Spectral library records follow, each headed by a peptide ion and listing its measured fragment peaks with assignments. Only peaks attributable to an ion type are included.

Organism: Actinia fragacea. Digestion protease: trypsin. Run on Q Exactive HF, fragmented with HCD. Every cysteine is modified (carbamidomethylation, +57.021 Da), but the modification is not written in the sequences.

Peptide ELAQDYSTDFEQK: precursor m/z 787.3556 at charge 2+
{101.072, 290} = Imm-Q
{102.056, 119} = a_1
{120.081, 179} = Imm-F
{129.103, 689} = y_1-H2O
{136.076, 697} = Imm-Y
{147.113, 333} = y_1
{200.104, 351} = internal AQ
{215.139, 999} = a_2
{216.098, 167} = internal QD-CO
{217.083, 162} = internal TD
{225.124, 149} = b_2-H2O
{243.134, 539} = b_2
{244.094, 274} = internal QD
{258.146, 184} = y_2-NH3
{275.172, 296} = y_2
{296.161, 131} = b_3-H2O
{313.188, 123} = internal LAQ
{314.172, 149} = b_3
{315.131, 277} = internal AQD
{386.204, 156} = y_3-H2O
{539.248, 171} = b_5-H2O
{551.283, 287} = y_4
{621.769, 131} = y_10-H2O++
{666.312, 200} = y_5
{767.359, 251} = y_6
{854.389, 645} = y_7
{1017.452, 471} = y_8
{1132.479, 830} = y_9
{1243.515, 265} = y_10-NH3
{1260.546, 132} = y_10
{1331.583, 314} = y_11
Probability correct: 99%

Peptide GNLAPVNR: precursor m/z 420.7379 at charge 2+
{155.044, 88} = b_2-NH3
{172.071, 500} = b_2
{175.118, 232} = y_1
{243.144, 130} = y_4++
{257.159, 89} = a_3
{268.128, 38} = b_3-NH3
{272.134, 41} = y_2-NH3
{285.154, 280} = b_3
{289.160, 33} = y_2
{311.169, 99} = internal PVN
{468.254, 78} = y_4-NH3
{485.281, 999} = y_4
{556.317, 411} = y_5
{669.400, 132} = y_6
Probability correct: 99%